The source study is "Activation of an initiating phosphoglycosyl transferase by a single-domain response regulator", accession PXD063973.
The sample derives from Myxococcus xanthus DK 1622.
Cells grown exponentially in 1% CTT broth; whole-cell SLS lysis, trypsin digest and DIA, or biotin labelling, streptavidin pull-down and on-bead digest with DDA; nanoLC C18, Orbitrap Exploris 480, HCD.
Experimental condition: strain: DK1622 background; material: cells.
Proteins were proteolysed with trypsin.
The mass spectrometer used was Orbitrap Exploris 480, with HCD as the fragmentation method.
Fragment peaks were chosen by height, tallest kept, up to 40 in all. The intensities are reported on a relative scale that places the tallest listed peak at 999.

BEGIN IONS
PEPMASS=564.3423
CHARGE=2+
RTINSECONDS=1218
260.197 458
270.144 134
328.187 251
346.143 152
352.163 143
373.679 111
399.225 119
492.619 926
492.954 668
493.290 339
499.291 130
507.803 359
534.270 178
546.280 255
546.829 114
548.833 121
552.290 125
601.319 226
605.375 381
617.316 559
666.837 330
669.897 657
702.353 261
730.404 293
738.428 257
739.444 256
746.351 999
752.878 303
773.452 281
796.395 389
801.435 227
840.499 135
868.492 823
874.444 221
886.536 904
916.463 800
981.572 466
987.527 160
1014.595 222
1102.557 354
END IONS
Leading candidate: IQILRDELK
Confidence: very high
Formula: C50H90N14O15 | Precursor error: -0.9 ppm | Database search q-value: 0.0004 | Taxon: Myxococcus xanthus | Neutral mass: 1126.670 Da | Order taken from the database: L4-D6
Ion assignments:
y2: 260.197
y8-NH3(2+): 499.291
y8(2+): 507.803
b6: 739.444
y6: 773.452
a7: 840.499
b7: 868.492
y7: 886.536
b8: 981.572
y8: 1014.595
Apparently also in the isolation window: VSTAMVDLKPDMQQK, charge 3, m/z 564.29; its peaks: y4 534.270, y6 746.351, y7 874.444, y8 987.527, y9 1102.557